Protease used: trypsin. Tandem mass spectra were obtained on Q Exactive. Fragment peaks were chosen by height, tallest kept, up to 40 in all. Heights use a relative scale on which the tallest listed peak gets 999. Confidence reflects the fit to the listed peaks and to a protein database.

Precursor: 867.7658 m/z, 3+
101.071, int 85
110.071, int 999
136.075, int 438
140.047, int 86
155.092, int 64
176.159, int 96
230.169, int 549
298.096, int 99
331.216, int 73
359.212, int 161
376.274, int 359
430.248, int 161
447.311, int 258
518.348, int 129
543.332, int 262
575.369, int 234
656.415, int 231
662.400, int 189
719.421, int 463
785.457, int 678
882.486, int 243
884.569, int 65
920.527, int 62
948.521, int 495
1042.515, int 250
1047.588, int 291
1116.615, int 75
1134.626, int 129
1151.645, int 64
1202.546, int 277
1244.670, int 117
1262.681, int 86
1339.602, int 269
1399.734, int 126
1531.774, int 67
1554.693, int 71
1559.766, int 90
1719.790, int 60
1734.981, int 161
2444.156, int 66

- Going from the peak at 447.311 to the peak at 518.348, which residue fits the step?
  They sit 71.037 apart, and that matches alanine (A) (residue mass 71.037).

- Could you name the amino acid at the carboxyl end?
  Lysine, symbol K.

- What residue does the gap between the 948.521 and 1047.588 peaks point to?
  For a gap of 99.067, the match is valine (V), with residue mass 99.068.

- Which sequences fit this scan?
  [TMT6plex]-EALLEYVSQHC[Carbamidomethyl]C[Carbamidomethyl]YGSGAAK[TMT6plex] (99%)

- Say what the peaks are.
  376.274 y1, 447.311 y2, 518.348 y3, 575.369 y4, 662.400 y5, 719.421 y6, 882.486 y7, 1042.515 y8, 1202.546 y9, 1339.602 y10, 1554.693 y12, 359.212 b1, 430.248 b2, 543.332 b3, 656.415 b4, 785.457 b5, 948.521 b6, 1047.588 b7, 1134.626 b8, 1262.681 b9, 1399.734 b10, 1559.766 b11, 1719.790 b12, 1116.615 b8-H2O, 1244.670 b9-H2O, 331.216 a1, 920.527 a6, 1531.774 a11, 298.096 internal-HC[Carbamidomethyl], 101.071 imm Q, 110.071 imm H, 136.075 imm Y, 230.169 whole tag